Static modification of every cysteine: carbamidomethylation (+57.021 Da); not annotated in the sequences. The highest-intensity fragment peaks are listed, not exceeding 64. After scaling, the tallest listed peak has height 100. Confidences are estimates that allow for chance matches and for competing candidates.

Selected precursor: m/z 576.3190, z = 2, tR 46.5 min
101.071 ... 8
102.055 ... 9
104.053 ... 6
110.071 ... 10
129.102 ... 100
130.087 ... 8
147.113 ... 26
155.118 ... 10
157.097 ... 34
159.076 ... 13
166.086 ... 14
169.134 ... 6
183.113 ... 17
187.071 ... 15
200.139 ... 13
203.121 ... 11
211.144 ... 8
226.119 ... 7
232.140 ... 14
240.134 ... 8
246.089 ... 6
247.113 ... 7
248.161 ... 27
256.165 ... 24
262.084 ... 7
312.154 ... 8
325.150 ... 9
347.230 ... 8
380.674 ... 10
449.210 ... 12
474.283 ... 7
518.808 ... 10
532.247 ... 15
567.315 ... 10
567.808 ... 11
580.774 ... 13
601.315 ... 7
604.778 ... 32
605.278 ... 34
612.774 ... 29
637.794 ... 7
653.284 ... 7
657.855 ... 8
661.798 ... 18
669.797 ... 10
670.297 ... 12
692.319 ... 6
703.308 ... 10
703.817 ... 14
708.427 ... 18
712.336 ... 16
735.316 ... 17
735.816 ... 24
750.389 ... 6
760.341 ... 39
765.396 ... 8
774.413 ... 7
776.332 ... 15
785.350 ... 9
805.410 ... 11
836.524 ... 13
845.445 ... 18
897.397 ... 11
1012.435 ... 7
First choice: DAEKTFIVTK
Conf.: 0.99
Elemental formula: C52H86N12O17
Error: +0.1 ppm
Matched intensity: 31%
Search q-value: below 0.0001
Protein: Aminotransferase class I/II-fold pyridoxal phosphate-dependent enzyme (DW712_12565, A0A139KR80)
Measured neutral mass: 1150.623 Da
Order not fixed by the main ion series: T5-F6
Peak annotations: 147.113 [y(1)] | 248.161 [y(2)] | 347.230 [y(3)] | 708.427 [y(6)] | 836.524 [y(7)] | 518.808 [y(9)²⁺] | 187.071 [b(2)] | 692.319 [b(6)] | 805.410 [b(7)] | 129.102 [y(1)-H2O] | 130.087 [y(1)-NH3] | 474.283 [y(8)-H2O²⁺] | 159.076 [a(2)] | 567.315 [precursor-H2O²⁺] | 567.808 [precursor-NH3²⁺] | 102.055 [immonium E]
Another precursor seems to contribute: GVVM[Oxidation]NPVDHPMGGGEGR (3+, m/z 575.60): 157.097 [b(2)] | 232.140 [y(2)] | 256.165 [b(3)] | 532.247 [y(6)] | 760.341 [y(8)] | 897.397 [y(9)]

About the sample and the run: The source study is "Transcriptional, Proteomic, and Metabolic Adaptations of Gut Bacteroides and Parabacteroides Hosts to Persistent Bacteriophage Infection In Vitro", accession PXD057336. Peptides were produced with trypsin as the protease. Spectra from Orbitrap Exploris 480, fragmentation method HCD.